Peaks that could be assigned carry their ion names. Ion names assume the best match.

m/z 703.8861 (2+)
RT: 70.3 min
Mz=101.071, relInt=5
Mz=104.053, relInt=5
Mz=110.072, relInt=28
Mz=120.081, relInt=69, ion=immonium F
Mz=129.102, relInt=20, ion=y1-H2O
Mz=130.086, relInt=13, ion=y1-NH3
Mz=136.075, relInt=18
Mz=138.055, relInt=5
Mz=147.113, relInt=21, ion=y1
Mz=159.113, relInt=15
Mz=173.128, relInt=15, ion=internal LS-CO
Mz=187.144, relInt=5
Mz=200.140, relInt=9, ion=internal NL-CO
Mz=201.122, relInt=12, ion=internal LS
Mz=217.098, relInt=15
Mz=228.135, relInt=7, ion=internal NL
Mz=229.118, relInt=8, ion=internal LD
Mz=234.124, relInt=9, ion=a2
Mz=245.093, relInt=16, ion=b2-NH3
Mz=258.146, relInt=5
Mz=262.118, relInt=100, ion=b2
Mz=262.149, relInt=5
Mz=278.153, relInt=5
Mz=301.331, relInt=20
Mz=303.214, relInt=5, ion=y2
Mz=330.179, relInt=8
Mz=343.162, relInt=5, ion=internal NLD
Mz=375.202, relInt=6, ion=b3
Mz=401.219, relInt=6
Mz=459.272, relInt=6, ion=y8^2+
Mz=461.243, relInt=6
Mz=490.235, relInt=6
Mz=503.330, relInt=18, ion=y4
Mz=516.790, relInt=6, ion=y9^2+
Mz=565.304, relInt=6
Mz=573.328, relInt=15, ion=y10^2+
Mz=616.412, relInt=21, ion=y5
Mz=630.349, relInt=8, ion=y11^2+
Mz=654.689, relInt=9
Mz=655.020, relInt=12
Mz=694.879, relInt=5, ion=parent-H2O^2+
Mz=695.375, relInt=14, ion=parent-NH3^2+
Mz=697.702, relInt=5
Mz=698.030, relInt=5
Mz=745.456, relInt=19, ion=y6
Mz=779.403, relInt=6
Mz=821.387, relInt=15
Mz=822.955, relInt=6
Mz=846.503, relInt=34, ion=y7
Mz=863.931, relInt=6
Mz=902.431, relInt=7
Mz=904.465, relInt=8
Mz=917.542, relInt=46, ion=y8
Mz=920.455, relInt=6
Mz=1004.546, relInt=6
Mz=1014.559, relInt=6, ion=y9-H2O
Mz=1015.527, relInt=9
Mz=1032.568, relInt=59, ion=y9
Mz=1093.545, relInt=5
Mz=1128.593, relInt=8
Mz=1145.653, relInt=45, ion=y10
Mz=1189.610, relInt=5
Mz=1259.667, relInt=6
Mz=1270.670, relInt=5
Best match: FNLDATELSIRK (0.99)
Theoretical neutral mass: 1405.7565 Da
Cleavages seen: 10 of 11
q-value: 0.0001
From protein: Syntaxin-6 (Stx6, Q9JKK1)
Protein positions: 78-89

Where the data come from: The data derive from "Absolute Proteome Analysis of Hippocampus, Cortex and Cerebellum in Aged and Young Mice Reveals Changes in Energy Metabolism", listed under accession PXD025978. The biological source of the sample is Mus musculus. Sample details: strain: C57BL/10J; extract: SDS lysate, MED FASP LysC and trypsin digest. The peptides come from proteins digested with trypsin. Tandem mass spectra were obtained on Q Exactive HF by means of HCD fragmentation.